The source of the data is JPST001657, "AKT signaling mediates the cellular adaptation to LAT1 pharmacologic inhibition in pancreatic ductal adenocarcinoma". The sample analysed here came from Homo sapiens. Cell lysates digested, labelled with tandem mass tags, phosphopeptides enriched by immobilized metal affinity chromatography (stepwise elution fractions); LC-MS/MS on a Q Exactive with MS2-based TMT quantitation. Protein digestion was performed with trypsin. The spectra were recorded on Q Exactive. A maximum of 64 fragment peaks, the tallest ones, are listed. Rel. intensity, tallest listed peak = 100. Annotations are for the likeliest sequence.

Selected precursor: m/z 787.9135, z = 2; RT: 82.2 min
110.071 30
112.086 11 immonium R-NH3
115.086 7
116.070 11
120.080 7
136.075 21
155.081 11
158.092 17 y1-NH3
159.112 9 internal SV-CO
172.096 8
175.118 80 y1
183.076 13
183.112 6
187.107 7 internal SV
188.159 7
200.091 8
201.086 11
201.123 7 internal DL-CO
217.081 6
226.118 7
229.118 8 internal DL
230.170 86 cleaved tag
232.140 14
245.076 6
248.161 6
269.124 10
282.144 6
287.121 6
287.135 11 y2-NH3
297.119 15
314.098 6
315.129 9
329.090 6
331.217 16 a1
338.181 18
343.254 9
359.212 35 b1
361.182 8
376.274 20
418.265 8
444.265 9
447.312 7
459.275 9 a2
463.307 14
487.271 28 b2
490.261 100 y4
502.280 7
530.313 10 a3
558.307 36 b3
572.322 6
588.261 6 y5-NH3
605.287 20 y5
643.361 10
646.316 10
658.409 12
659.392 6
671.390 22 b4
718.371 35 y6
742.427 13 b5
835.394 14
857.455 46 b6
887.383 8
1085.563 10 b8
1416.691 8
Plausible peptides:
  [+229.1629]-EQALADLN[+0.9840]SVER (0.99)
Elemental formula: C63[13C]4H112N17[15N]O25
Explained intensity: 60%
Backbone bonds with an ion: 9 of 11
Source protein: Transforming acidic coiled-coil-containing protein 1 (TACC1, O75410)
Precursor neutral mass: 1573.812 Da
Order taken from the database: S9-E11